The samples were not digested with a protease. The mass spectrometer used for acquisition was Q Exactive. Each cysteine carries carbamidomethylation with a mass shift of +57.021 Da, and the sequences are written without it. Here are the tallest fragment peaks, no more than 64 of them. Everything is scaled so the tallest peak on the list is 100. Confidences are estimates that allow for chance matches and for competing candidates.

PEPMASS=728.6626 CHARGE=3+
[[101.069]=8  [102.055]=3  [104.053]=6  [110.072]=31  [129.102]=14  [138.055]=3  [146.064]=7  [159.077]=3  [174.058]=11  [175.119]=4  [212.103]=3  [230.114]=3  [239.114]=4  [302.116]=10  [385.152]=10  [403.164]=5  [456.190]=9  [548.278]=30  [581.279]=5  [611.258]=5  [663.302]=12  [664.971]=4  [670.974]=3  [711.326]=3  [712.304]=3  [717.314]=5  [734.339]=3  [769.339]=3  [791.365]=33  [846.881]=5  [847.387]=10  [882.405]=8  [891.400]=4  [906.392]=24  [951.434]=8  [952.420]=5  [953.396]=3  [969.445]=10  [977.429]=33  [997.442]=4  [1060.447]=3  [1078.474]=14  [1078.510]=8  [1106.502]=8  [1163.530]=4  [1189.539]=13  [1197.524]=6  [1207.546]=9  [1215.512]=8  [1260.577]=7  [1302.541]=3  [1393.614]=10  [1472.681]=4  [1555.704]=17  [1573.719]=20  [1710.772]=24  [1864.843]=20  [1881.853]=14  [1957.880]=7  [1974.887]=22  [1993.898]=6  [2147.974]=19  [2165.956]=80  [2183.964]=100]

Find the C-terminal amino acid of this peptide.
Arginine, symbol R.

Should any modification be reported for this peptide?
Modified: yes (acetylation on the N-terminus).

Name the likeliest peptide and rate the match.
(+42.01)-MQTAHTGLSHTADGADGQTSR
Certainty: confident, 99%

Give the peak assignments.
m/z 101.069: immonium Q
m/z 104.053: immonium M
m/z 110.072: immonium H
m/z 146.064: a1
m/z 159.077: TG internal
m/z 174.058: b1
m/z 175.119: y1
m/z 212.103: QT-18 internal
m/z 230.114: QT internal
m/z 239.114: HT internal
m/z 302.116: b2
m/z 385.152: b3-18
m/z 403.164: b3
m/z 456.190: b4-18
m/z 548.278: y5
m/z 611.258: b5
m/z 663.302: y6
m/z 670.974: y20(3+)
m/z 712.304: b6
m/z 717.314: y7-17
m/z 734.339: y7
m/z 769.339: b7
m/z 791.365: y8
m/z 846.881: y17-18(2+)
m/z 847.387: y17-17(2+)
m/z 882.405: b8
m/z 891.400: y18(2+)
m/z 906.392: y9
m/z 951.434: b9-18
m/z 952.420: b9-17
m/z 953.396: b19-17(2+)
m/z 969.445: b9
m/z 977.429: y10
m/z 997.442: y20-17(2+)
m/z 1060.447: y11-18
m/z 1078.474: y11
m/z 1078.510: a10
m/z 1106.502: b10
m/z 1189.539: b11-18
m/z 1197.524: y12-18
m/z 1207.546: b11
m/z 1215.512: y12
m/z 1260.577: b12-18
m/z 1302.541: y13
m/z 1393.614: b13
m/z 1472.681: y15
m/z 1555.704: y16-18
m/z 1573.719: y16
m/z 1710.772: y17
m/z 1864.843: y19-18
m/z 1993.898: y20-17
m/z 2183.964: parent